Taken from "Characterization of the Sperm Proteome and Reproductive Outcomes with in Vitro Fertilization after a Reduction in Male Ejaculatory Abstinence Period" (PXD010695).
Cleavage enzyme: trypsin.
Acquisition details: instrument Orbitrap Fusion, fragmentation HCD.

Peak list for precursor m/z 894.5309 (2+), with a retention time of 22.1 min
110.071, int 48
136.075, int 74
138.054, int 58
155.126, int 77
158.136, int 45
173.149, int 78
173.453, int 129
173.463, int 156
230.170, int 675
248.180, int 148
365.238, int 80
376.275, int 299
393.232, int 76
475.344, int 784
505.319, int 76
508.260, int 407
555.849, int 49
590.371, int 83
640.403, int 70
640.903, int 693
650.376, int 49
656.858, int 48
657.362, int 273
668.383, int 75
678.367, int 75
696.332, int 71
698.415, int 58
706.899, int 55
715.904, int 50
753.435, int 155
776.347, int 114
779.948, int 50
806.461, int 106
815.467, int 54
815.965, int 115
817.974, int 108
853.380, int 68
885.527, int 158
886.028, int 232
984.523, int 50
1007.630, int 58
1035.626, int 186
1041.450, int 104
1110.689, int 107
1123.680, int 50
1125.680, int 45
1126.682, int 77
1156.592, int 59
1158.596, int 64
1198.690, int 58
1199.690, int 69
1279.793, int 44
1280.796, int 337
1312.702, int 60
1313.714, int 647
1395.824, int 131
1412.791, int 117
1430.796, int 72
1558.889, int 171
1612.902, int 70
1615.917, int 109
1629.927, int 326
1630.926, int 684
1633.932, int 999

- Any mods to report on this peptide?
  Yes, a TMT 6/10/11-plex tag on the N-terminus, a TMT 6/10/11-plex tag on K5 and a TMT 6/10/11-plex tag on K9.

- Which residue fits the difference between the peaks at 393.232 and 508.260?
  A gap of 115.028 fits aspartate (D), residue mass 115.027.

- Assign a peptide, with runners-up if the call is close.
  [TMT6plex]-YDGLK[TMT6plex]YDVK[TMT6plex]
Confidence in the match: 0.99

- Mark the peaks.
  376.275 -> y1 | 475.344 -> y2 | 590.371 -> y3 | 753.435 -> y4 | 1110.689 -> y5 | 555.849 -> y5 2+ | 1280.796 -> y7 | 640.903 -> y7 2+ | 1395.824 -> y8 | 698.415 -> y8 2+ | 393.232 -> b1 | 508.260 -> b2 | 678.367 -> b4 | 1035.626 -> b5 | 1198.690 -> b6 | 1313.714 -> b7 | 657.362 -> b7 2+ | 1412.791 -> b8 | 706.899 -> b8 2+ | 365.238 -> a1 | 650.376 -> a4 | 1007.630 -> a5 | 885.527 -> parent-H2O 2+ | 136.075 -> immonium Y | 230.170 -> tag ion | 886.028 -> parent-H2O 2+ 13C | 1199.690 -> b6 13C

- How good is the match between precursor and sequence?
  The theoretical m/z is 894.5292, which gives an error of +1.9 ppm.

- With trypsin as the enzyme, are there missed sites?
  Yes: after K5 (1 in all).

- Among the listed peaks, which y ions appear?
  y1, y2, y3, y4, y5, y7 and y8.

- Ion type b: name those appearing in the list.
  b1, b2, b4, b5, b6, b7 and b8.